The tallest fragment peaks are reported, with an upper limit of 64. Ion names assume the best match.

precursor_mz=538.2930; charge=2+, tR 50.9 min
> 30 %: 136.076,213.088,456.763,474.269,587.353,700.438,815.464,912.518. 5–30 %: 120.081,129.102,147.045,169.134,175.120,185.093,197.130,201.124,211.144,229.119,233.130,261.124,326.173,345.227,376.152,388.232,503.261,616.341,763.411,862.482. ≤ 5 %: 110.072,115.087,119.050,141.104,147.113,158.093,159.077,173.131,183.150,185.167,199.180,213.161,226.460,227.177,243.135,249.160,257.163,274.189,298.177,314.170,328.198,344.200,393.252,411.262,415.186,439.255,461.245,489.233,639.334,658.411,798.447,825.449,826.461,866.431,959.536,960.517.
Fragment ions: 175.120: y1, 274.189: y2, 345.227: y3, 474.269: y4, 587.353: y5, 700.438: y6, 815.464: y7, 912.518: y8, 456.763: y8++, 261.124: b2, 376.152: b3, 489.233: b4, 158.093: y1-NH3, 257.163: y2-NH3, 328.198: y3-NH3, 233.130: a2, 461.245: a4, 185.093: internal PD-CO, 199.180: internal IL-CO, 201.124: internal DI-CO, 213.088: internal PD, 227.177: internal IL, 229.119: internal DI, 243.135: internal LE, 314.170: internal LEA, 326.173: internal PDI, 439.255: internal PDIL, 639.334: internal PDILEA, 136.076: immonium Y
Shortlist:
1. YPDILEAVR	99%
Theoretical neutral mass: 1074.5710 Da
Intensity explained: 80%
Backbone bonds with an ion: 8 of 8
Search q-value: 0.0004
Measured neutral mass: 1074.571 Da
Residues whose order the peaks leave open: none

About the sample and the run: Digestion: trypsin. Method used for fragmentation: HCD.